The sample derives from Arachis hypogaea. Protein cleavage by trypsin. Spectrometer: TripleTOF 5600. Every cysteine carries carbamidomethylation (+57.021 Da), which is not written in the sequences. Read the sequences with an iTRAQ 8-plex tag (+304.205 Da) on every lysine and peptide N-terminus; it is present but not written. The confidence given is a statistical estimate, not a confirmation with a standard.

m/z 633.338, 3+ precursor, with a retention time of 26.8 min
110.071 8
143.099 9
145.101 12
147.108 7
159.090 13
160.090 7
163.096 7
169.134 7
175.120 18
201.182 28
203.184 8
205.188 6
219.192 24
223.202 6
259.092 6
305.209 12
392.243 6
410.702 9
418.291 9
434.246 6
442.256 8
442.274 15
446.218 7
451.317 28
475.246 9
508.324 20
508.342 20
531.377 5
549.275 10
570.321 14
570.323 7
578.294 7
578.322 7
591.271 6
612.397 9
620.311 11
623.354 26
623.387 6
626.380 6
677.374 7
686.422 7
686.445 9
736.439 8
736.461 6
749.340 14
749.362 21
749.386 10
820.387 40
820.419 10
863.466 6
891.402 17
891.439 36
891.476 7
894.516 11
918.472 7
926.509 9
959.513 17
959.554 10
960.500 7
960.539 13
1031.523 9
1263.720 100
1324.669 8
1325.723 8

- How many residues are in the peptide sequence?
  It contains 13 residues.

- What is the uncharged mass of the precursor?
  1896.992 Da, the result of (m/z minus 1.00728) times 3.

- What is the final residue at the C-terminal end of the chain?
  K (lysine).

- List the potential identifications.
  EDAEAAISALDGK
Probability correct: 99%

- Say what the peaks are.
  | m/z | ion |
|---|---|
| 451.317 | y1 +K |
| 508.342 | y2 +G |
| 736.461 | y4 +LD |
| 894.516 | y6 +SA |
| 549.275 | b2 +ED |
| 620.311 | b3 +A |
| 749.362 | b4 +E |
| 820.387 | b5 +A |
| 891.439 | b6 +A |

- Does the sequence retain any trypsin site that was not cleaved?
  It has none.

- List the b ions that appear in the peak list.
  b2, b3, b4, b5 and b6.